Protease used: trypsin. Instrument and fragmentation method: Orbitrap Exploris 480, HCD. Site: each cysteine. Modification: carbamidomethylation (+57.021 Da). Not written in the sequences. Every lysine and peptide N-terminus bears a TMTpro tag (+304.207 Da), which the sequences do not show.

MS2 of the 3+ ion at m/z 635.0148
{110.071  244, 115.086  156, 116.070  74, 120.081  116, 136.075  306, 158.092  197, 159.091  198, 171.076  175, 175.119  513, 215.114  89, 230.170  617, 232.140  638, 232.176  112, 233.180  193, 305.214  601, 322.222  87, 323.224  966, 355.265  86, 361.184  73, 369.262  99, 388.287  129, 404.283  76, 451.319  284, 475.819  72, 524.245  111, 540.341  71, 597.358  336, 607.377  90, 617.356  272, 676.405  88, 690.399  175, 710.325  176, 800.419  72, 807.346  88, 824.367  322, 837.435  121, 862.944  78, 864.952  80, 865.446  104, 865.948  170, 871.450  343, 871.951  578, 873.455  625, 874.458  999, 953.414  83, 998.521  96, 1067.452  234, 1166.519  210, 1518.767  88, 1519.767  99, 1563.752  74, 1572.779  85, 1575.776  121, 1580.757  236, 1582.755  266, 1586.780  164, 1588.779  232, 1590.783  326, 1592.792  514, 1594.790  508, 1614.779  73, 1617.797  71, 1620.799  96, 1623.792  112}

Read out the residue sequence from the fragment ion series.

The precursor ion at m/z 635.0148 carries charge 3+, so its neutral mass is 1902.023 Da.

The y-ion series, read from the C-terminus, with a start of 19.018 (water plus a proton):
y1 175.119: +156.101 = R
y2 232.140: +57.021 = G
y3 361.184: +129.044 = E
y4 524.245: +163.061 = Y
y5 710.325: +186.080 = W
y6 824.367: +114.042 = N
y7 953.414: +129.047 = E
y8 1067.452: +114.038 = N
y9 1166.519: +99.067 = V
Last y ion to whole peptide (MH+): 736.51 = K(+304.21) with the terminal +304.21

With a calculated mass of 1902.024 Da, KVNENWYEGR is the matched peptide.

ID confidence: 99%
Labelled peaks:
ion	m/z
imm(Y)	136.075
y1-NH3	158.092
imm(W)	159.091
y1	175.119
y2-NH3	215.114
y2	232.140
tag ion	305.214
y3	361.184
b1++	369.262
b3++	475.819
y4	524.245
b4++	540.341
b5++	597.358
b6++	690.399
y5	710.325
y6-NH3	807.346
y6	824.367
y7	953.414
y8	1067.452
y9	1166.519